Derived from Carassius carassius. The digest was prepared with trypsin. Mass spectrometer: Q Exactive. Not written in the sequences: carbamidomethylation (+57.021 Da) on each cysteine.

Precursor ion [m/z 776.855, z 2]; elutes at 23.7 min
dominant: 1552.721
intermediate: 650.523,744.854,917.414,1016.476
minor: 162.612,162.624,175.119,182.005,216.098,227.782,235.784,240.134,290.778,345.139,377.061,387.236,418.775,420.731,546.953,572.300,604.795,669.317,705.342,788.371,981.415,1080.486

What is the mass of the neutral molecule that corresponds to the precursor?
The m/z less the proton mass (1.00728), all multiplied by 2, is 1551.695 Da.

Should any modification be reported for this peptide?
Yes, it has oxidation on M7.

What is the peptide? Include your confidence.
TNEKVEM[+15.9949]MGLNDR, probability 95% or TNEKVEMM[+15.9949]GLNDR, probability 5%
The fragments leave the site open.

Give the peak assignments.
175.119 [y1], 216.098 [b2], 345.139 [b3], 572.300 [b5], 604.795 [y10++], 669.317 [y11++], 705.342 [y6], 788.371 [y7-CH4SO], 917.414 [y8-CH4SO], 981.415 [y8], 1080.486 [y9], 1552.721 [p]

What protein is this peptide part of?
Glial fibrillary acidic protein (LOC113046040, A0A6P6JTW5, Carassius auratus), residues 79 to 91 (shared; other genes: 1).

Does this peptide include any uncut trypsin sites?
1, namely after K4.

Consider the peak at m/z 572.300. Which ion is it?
The ion b5 gives the peak at m/z 572.300; it corresponds to the first 5 residues (TNEKV), charge 1+.